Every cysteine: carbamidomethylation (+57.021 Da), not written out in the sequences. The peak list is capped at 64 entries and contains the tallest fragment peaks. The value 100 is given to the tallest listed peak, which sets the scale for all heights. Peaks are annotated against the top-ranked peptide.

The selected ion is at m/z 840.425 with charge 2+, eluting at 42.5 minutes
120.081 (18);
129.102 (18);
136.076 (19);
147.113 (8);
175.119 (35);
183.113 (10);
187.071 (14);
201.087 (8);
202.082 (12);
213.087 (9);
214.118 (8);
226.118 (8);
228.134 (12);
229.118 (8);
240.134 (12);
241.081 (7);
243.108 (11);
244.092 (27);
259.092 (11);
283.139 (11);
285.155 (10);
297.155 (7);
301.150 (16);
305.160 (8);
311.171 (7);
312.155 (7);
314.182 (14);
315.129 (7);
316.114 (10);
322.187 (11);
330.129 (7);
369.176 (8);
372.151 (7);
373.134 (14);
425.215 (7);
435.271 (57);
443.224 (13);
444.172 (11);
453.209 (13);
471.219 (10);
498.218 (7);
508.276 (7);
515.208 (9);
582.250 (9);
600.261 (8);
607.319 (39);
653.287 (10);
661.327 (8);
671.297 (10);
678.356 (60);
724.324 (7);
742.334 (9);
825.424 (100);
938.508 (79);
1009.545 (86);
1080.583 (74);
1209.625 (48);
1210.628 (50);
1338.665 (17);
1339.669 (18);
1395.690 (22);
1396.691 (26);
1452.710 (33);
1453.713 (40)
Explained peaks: 175.119 y1, 322.187 y2, 435.271 y3, 607.319 y5, 678.356 y6, 825.424 y7, 938.508 y8, 1009.545 y9, 1080.583 y10, 1209.625 y11, 1338.665 y12, 1395.690 y13, 1452.710 y14, 228.134 b3, 285.155 b4, 471.219 b6, 600.261 b7, 671.297 b8, 742.334 b9, 305.160 y2-17, 661.327 y6-17, 453.209 b6-18, 582.250 b7-18, 653.287 b8-18, 724.324 b9-18, 443.224 a6, 187.071 internal-GE, 201.087 internal-EA, 214.118 internal-GVG, 229.118 internal-DL, 241.081 internal-EE-18, 244.092 internal-GGE, 259.092 internal-EE, 316.114 internal-GEE, 330.129 internal-EEA, 373.134 internal-GGEE, 120.081 imm F, 1210.628 y11 M+1, 1339.669 y12 M+1, 1396.691 y13 M+1, 1453.713 y14 M+1
Putative peptide: AGVGGEEAALFAGDLFR, 99%
PTMs: none | Formula: C75H114N20O24 | Cleavages seen: 13 of 16 | Stretches of unproven order: A1-V3, G13-D14

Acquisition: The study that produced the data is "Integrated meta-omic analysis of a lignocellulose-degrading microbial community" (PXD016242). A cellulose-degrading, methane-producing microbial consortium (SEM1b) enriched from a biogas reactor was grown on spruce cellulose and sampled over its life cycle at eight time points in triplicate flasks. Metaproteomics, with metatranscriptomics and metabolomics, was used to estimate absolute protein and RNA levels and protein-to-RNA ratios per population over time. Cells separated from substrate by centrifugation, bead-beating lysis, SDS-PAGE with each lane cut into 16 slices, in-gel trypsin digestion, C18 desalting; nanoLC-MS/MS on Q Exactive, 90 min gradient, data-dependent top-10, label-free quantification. The peptides come from proteins digested with trypsin. Fragmentation by HCD; spectra measured on Q Exactive.